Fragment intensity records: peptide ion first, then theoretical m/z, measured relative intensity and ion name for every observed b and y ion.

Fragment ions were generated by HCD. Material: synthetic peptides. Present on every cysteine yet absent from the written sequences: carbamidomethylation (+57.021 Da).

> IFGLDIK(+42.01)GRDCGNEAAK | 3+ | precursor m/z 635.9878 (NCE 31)
147.113; 9 <y1>
218.150; 8 <y2>
261.160; 13 <b2>
289.187; 7 <y3>
318.181; 10 <b3>
539.241; 3 <y10++>
589.294; 1 <y6>
624.294; 9 <y11++>
680.836; 19 <y12++>
738.349; 28 <y13++>
749.325; 4 <y7>
794.891; 9 <y14++>
823.402; 100 <y15++>
896.936; 41 <y16++>
1077.474; 3 <y10>
1247.580; 3 <y11>

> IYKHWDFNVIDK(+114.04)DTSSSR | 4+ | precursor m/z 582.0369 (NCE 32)
175.119; 14 <y1>
262.151; 7 <y2>
277.155; 7 <b2>
349.183; 35 <y3>
422.211; 15 <b6++>
436.215; 84 <y4>
447.717; 15 <y7++>
495.745; 11 <b7++>
505.231; 19 <y8++>
537.263; 100 <y5>
542.309; 4 <b4>
552.767; 33 <b8++>
561.773; 16 <y9++>
595.280; 3 <y14+++>
602.301; 31 <b9++>
611.307; 9 <y10++>
652.290; 90 <y6>
658.843; 7 <b10++>
716.356; 7 <b11++>
728.388; 7 <b5>
738.019; 5 <y17+++>
799.376; 5 <y13++>
843.415; 11 <b6>
894.428; 16 <y7>
960.945; 3 <y15++>
990.483; 7 <b7>
1009.454; 47 <y8>
1104.526; 15 <b8>
1122.539; 14 <y9>
1203.595; 8 <b9>

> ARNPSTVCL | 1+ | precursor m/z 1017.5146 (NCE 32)
228.146; 35 <b2>
292.133; 23 <y2>
342.188; 100 <b3>
526.273; 13 <b5>
627.321; 13 <b6>
676.333; 68 <y6>
726.389; 29 <b7>
790.376; 10 <y7>
886.420; 16 <b8>

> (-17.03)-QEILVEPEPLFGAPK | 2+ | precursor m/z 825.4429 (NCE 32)
147.113; 3 <y1>
241.082; 3 <b2>
244.166; 24 <y2>
315.203; 5 <y3>
354.166; 100 <b3>
365.218; 3 <y7++>
372.224; 17 <y4>
467.250; 95 <b4>
478.266; 7 <y9++>
519.293; 16 <y5>
566.318; 17 <b5>
632.377; 1 <y6>
729.429; 42 <y7>
858.472; 3 <y8>
955.525; 82 <y9>
1084.567; 39 <y10>
1183.636; 15 <y11>

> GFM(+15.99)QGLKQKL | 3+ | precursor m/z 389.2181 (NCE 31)
132.102; 36 <y1>
205.097; 23 <b2>
260.197; 29 <y2>
343.732; 9 <y6++>
388.255; 12 <y3>
407.761; 8 <y7++>
481.279; 100 <y8++>
516.350; 21 <y4>
629.434; 5 <y5>
686.456; 41 <y6>
814.515; 6 <y7>

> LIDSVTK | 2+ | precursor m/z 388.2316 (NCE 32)
147.113; 29 <y1>
227.175; 7 <b2>
248.160; 89 <y2>
347.229; 14 <y3>
434.261; 33 <y4>
549.288; 100 <y5>
662.372; 46 <y6>

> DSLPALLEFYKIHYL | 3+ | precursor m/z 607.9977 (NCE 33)
132.102; 14 <y1>
203.066; 78 <b2>
295.165; 53 <y2>
316.150; 8 <b3>
413.203; 1 <b4>
418.737; 4 <y6++>
432.224; 56 <y3>
492.271; 8 <y7++>
545.308; 16 <y4>
556.792; 7 <y8++>
613.334; 18 <y9++>
669.876; 27 <y10++>
673.403; 22 <y5>
705.395; 36 <y11++>
753.921; 100 <y12++>
810.463; 5 <y13++>
836.466; 21 <y6>
983.535; 22 <y7>
1112.578; 27 <y8>
1225.662; 12 <y9>
1338.746; 3 <y10>

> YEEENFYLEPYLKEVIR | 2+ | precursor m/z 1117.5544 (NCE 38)
175.119; 13 <y1>
288.203; 5 <y2>
293.113; 33 <b2>
387.271; 12 <y3>
422.156; 14 <b3>
509.308; 3 <y8++>
516.314; 9 <y4>
551.198; 7 <b4>
644.409; 10 <y5>
665.241; 4 <b5>
757.493; 5 <y6>
812.310; 5 <b6>
920.556; 3 <y7>
1017.609; 100 <y8>
1146.652; 31 <y9>
1259.736; 35 <y10>
1422.799; 25 <y11>
1569.868; 6 <y12>
1683.911; 2 <y13>

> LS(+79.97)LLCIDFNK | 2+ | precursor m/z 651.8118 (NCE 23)
147.113; 8 <y1>
261.156; 15 <y2>
281.090; 17 <b2>
394.174; 17 <b3>
398.687; 3 <y6++>
408.224; 26 <y3>
455.229; 7 <y7++>
507.258; 21 <b4>
523.251; 49 <y4>
636.335; 34 <y5>
667.288; 8 <b5>
780.373; 6 <b6>
796.366; 100 <y6>
895.399; 7 <b7>
909.450; 48 <y7>
1022.534; 23 <y8>
1189.532; 11 <y9>